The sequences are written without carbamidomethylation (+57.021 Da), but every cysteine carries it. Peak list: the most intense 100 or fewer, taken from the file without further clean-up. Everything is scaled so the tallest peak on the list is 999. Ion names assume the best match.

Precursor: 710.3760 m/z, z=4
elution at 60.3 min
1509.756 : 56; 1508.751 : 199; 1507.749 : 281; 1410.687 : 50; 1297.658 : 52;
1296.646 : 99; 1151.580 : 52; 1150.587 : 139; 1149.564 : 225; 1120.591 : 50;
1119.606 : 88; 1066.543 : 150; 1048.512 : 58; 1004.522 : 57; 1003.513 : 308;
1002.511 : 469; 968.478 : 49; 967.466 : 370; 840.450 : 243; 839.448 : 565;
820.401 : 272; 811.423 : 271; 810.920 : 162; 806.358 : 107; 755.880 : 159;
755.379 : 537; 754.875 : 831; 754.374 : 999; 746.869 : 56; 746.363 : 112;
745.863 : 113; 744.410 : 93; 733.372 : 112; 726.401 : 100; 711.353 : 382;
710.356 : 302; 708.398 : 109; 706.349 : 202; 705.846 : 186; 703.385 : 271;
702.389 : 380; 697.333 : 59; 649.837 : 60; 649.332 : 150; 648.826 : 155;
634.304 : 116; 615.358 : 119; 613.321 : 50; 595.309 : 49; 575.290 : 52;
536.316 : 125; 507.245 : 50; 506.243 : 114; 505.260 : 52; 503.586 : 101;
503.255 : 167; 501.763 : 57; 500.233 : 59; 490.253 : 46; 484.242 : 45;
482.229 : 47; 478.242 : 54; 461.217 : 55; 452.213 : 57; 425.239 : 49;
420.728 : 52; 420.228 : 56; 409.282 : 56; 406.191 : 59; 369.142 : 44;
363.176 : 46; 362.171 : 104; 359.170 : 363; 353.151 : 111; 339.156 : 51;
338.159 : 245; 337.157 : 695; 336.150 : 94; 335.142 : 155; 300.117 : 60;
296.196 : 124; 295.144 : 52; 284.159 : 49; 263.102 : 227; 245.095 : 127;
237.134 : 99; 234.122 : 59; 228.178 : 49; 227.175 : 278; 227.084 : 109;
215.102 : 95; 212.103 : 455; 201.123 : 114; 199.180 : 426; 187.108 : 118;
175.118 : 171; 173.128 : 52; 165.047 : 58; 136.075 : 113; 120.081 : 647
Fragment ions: 175.118 (y1 +R), 615.358 (y5), 702.389 (y6 +S), 839.448 (y7 +H), 420.228 (y7(2+)), 1002.511 (y8 +Y), 501.763 (y8(2+)), 1149.564 (y9 +F), 575.290 (y9(2+)), 1296.646 (y10 +F), 648.826 (y10(2+)), 1410.687 (y11 +N), 705.846 (y11(2+)), 1507.749 (y12 +P), 754.374 (y12(2+)), 503.255 (y12(3+)), 810.920 (y13(2+) +L), 227.175 (b2 +LI), 744.410 (b7), 1119.606 (b10 +IFD), 697.333 (y11-17(2+)), 745.863 (y12-17(2+)), 409.282 (b4-18), 726.401 (b7-18), 199.180 (a2), 173.128 (internal LS-28), 187.108 (internal DV-28), 201.123 (internal LS), 212.103 (internal PN), 215.102 (internal DV), 263.102 (internal FD), 295.144 (internal FF), 359.170 (internal PNF), 362.171 (internal FDV), 425.239 (internal DVLP), 506.243 (internal PNFF), 806.358 (internal PNFFYH), 120.081 (Imm-F), 136.075 (Imm-Y), 228.178 (b2 M+1), 363.176 (internal FDV M+1), 420.728 (y7(2+) M+1), 503.586 (y12(3+) M+1), 507.245 (internal PNFF M+1), 649.332 (y10(2+) M+1), 649.837 (y10(2+) M+2), 706.349 (y11(2+) M+1), 746.363 (y12-17(2+) M+1), 746.869 (y12-17(2+) M+2), 754.875 (y12(2+) M+1), 755.379 (y12(2+) M+2), 755.880 (y12(2+) M+3), 811.423 (y13(2+) M+1), 840.450 (y7 M+1), 1003.513 (y8 M+1), 1004.522 (y8 M+2), 1297.658 (y10 M+1), 1508.751 (y12 M+1), 1509.756 (y12 M+2)
Candidate sequences:
1. LILSETSIFDVLPNFFYHSNQVVR, very high
Modified residues: none | Formula: C133H200N32O37 | Calculated monoisotopic mass: 2837.4752 Da | Cleavages seen: 13 of 23 | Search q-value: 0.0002 | From protein: Acetyl-CoA carboxylase 1 (ACACA, Q13085) | Residues: 1123-1146 | Observed mass: 2837.475 Da | Stretches of unproven order: L3-S7, I8-D10, N20-V23

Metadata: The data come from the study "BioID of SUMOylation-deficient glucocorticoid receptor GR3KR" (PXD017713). Taxon: Homo sapiens. Sample conditions: strain: Flp-In 293 T-REx; material: cells; genotype: BirA*-GR3KR SUMOylation-deficient glucocorticoid receptor (K277,293,703R), tetracycline-inducible; treatment: vehicle (ethanol); time: 6 h; extract: Strep-Tactin biotin pull-down. The digestion used trypsin. Instrument: LTQ Orbitrap Elite (fragmentation by HCD).